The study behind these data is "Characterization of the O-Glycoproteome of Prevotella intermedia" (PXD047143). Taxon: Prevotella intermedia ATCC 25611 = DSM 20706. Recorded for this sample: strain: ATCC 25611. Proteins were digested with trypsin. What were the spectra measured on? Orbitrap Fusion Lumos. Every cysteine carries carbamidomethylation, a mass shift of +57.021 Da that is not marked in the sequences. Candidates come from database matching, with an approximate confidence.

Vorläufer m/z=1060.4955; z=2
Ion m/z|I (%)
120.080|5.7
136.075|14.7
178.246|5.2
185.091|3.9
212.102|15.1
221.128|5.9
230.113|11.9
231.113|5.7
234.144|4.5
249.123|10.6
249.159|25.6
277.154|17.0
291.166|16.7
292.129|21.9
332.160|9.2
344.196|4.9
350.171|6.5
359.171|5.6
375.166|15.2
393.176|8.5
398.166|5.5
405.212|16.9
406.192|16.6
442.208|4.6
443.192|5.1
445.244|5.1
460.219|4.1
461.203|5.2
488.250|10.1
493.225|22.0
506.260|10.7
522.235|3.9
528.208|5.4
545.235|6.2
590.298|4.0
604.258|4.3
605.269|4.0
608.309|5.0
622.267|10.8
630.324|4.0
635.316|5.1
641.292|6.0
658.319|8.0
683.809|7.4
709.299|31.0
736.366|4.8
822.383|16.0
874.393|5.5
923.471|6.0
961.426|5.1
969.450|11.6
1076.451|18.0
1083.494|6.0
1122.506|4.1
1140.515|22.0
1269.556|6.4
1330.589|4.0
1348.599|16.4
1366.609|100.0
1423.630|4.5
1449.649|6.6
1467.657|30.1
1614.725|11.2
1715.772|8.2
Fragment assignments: 120.080 Imm-F, 136.075 Imm-Y, 212.102 internal QT-H2O, 221.128 internal TF-CO, 230.113 internal QT, 231.113 internal TF-H2O, 234.144 y2, 249.123 internal TF, 249.159 a2, 277.154 b2, 291.166 y3, 292.129 internal YQ, 332.160 internal TFT-H2O, 350.171 internal TFT, 375.166 internal YQT-H2O, 393.176 internal YQT, 398.166 internal PEGN, 405.212 b3, 406.192 y4, 488.250 b4-H2O, 493.225 y5, 506.260 b4, 545.235 internal PEGNF, 604.258 y6-H2O, 622.267 y6, 635.316 b5-H2O, 658.319 internal PEGNFL, 683.809 y13^2, 709.299 y7, 736.366 b6-H2O, 822.383 y8, 969.450 y9, 1083.494 y10, 1122.506 y11-H2O, 1140.515 y11, 1269.556 y12, 1348.599 y13-H2O, 1366.609 y13, 1449.649 y14-H2O, 1467.657 y14, 1614.725 y15, 1715.772 y16
Candidate: IYQTFTPEGNFLSESN[+0.9840]GSK, confident
Elemental formula: C94H138N22O34; Theoretical neutral mass: 2118.9746 Da; Precursor error: +0.9 ppm; Bonds covered: 16 of 18; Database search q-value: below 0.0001; Protein match: TonB-dependent receptor (CTM53_06285, A0AAJ3RU06); Taxon: Prevotella intermedia; Neutral mass: 2118.976 Da; Order not shown by the fragments: I1-Y2, S18-K19